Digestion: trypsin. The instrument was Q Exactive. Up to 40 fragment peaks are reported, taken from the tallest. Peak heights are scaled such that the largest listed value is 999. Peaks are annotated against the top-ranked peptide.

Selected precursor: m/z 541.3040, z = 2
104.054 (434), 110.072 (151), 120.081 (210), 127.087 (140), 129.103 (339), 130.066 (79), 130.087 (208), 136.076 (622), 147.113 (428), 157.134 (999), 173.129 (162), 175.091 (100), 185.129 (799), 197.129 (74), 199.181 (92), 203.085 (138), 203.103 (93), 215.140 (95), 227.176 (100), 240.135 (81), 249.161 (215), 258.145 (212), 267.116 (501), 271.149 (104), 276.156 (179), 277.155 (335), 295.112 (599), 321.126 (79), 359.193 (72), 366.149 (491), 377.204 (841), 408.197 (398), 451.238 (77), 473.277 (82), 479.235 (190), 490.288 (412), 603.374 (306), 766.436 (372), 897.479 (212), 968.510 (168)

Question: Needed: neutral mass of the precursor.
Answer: It is 1080.593 Da, since (m/z − 1.00728) × 2 gives that value.

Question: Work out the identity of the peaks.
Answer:
147.113: y1+ +K
276.156: y2+ +E
377.204: y3+ +T
490.288: y4+ +I
603.374: y5+ +L
766.436: y6+ +Y
897.479: y7+ +M
968.510: y8+ +A
185.129: b2+ +IA
479.235: b4+ +MY
129.103: y1-H2O+
130.087: y1-NH3+
258.145: y2-H2O+
359.193: y3-H2O+
157.134: a2+
451.238: a4+
175.091: internal AM-CO
197.129: internal IT-H2O
199.181: internal LI-CO
203.085: internal AM
215.140: internal IT
227.176: internal LI
249.161: internal YL-CO
267.116: internal MY-CO
277.155: internal YL
295.112: internal MY
366.149: internal AMY
408.197: internal MYL
104.054: imm M
136.076: imm Y

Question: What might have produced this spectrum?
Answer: IAMYLITEK
How sure: 99%

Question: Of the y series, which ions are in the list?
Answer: y1, y2, y3, y4, y5, y6, y7 and y8.

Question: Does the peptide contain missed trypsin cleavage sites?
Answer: Zero missed sites.

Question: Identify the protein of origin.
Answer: 4Fe-4S ferredoxin-type domain-containing protein (HMPREF9195_02062, A0AA87TFS3, Treponema medium), residues 227 to 235.

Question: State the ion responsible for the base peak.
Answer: The annotation at m/z 157.134 is a2+, which stands for the first 2 residues (IA), charge 1+, minus CO.